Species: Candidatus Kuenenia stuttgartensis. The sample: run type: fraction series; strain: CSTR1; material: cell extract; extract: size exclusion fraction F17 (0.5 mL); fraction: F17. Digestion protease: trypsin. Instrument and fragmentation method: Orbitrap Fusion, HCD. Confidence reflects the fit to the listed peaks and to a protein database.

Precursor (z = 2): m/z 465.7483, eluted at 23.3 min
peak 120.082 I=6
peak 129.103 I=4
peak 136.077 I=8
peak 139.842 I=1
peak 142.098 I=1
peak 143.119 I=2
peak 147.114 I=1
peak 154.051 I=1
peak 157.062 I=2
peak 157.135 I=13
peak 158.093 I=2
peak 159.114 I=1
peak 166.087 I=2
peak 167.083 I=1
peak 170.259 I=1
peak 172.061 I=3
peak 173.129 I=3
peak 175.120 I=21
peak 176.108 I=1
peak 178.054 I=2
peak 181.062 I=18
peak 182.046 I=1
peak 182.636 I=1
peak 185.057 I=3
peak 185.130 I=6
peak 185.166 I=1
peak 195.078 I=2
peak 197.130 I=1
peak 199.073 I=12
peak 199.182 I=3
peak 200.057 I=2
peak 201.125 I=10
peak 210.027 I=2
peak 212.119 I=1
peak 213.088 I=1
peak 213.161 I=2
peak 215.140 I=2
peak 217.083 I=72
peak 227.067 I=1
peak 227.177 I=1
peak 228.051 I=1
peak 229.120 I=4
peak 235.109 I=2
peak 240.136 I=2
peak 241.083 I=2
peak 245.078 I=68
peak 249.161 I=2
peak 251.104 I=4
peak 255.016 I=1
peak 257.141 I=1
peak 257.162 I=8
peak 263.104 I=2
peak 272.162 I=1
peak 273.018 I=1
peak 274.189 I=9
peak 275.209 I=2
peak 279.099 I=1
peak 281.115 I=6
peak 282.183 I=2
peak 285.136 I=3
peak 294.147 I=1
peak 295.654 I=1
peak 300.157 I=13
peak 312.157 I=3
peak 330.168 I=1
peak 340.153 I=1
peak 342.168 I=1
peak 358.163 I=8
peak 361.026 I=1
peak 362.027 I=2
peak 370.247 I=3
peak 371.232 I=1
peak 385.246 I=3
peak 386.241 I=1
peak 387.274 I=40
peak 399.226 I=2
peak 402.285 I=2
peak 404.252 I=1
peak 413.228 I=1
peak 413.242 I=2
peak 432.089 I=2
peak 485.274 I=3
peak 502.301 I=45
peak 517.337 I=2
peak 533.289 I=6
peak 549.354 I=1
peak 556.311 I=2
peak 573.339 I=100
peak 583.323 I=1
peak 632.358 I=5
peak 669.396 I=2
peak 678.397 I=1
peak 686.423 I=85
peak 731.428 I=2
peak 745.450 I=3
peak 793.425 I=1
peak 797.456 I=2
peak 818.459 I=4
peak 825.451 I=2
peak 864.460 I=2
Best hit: DELADIVR
Chance of being right: 99%
Elemental formula: C39H67N11O15
Matched intensity: 75%
Backbone bonds with an ion: 6 of 7
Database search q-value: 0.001
Precursor neutral mass: 929.482 Da
Order taken from the database: D1-E2
Fragment matches:
  175.120 y(1)
  274.189 y(2)
  387.274 y(3)
  502.301 y(4)
  573.339 y(5)
  686.423 y(6)
  245.078 b(2)
  358.163 b(3)
  158.093 y(1)-NH3
  257.162 y(2)-NH3
  370.247 y(3)-NH3
  485.274 y(4)-NH3
  556.311 y(5)-NH3
  669.396 y(6)-NH3
  797.456 y(7)-H2O
  227.067 b(2)-H2O
  340.153 b(3)-H2O
  217.083 a(2)
  330.168 a(3)
  157.135 int LA-CO
  185.130 int LA
  185.166 int IV-CO
  201.125 int DI-CO
  213.161 int IV
  229.120 int DI
  300.157 int LAD
  399.226 int ADIV
  413.242 int LADI